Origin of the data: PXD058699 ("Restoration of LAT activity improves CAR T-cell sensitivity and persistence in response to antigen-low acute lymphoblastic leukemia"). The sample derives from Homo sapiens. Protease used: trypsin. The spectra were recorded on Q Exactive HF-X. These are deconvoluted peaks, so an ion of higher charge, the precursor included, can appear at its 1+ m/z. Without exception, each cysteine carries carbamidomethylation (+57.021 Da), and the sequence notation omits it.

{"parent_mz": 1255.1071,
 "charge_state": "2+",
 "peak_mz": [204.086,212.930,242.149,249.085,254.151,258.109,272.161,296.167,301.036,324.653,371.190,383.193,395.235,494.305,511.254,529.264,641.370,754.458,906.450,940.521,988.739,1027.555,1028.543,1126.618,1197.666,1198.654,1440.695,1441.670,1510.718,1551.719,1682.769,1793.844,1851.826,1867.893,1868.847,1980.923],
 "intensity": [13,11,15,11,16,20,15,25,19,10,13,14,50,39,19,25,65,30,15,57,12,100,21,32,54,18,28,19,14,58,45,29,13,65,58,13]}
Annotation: y2 (296.167), y3 (395.235), y4 (494.305), y5 (641.370), y6 (754.458), y8 (940.521), y9 (1027.555), y10 (1126.618), y11 (1197.666), y12 (1440.695), y16 (1867.893), b3 (272.161), b5 (529.264), b17 (1868.847), y13-NH3 (1551.719), y15-NH3 (1793.844), b3-H2O (254.151), b4-NH3 (383.193), b5-H2O (511.254), b17-NH3 (1851.826), internal-IQ (242.149), internal-QE (258.109), internal-IQE (371.190)
Call: GTIQELGQNQY[Phospho]AVSGEIFVVDR[Label:13C(6)]
Match probability: 0.99
Elemental formula: C100[13C]6H168N29O39P
Calculated mass: 2508.1993 Da
Intensity explained: 79%
Bonds covered: 13 of 21
Organism: Homo sapiens